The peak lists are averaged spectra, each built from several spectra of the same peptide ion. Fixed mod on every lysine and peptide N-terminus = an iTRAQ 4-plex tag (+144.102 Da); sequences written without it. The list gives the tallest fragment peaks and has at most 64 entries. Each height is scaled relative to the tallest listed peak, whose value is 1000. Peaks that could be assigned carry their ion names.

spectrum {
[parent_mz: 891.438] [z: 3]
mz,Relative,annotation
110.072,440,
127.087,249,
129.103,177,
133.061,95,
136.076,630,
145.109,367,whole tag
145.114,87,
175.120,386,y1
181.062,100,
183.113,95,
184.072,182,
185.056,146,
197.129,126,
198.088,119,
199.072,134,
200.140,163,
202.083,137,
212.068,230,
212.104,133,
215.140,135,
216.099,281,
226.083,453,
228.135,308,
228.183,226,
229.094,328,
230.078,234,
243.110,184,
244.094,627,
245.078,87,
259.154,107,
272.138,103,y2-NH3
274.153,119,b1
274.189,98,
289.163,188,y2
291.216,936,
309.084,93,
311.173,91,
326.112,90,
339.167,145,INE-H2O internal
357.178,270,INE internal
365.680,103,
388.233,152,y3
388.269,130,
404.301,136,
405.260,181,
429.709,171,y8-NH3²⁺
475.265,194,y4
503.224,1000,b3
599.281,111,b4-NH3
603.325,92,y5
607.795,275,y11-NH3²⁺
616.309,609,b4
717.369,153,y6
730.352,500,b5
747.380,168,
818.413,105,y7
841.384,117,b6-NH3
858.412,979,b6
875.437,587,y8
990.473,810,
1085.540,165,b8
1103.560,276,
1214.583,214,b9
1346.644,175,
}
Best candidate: ENDINQINEINEINGTNQSVNR
Match confidence: 0.99
Chemical formula: C105[13C]3H178N35[15N]O43
Cleavages seen: 15 of 21
Source protein: Uncharacterized protein PF07_0021 (PF07_0021, Q8IC19)
Position in protein: 42-63
Protein's organism: Plasmodium falciparum

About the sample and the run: The sample comes from Plasmodium falciparum. Fragmentation type: HCD.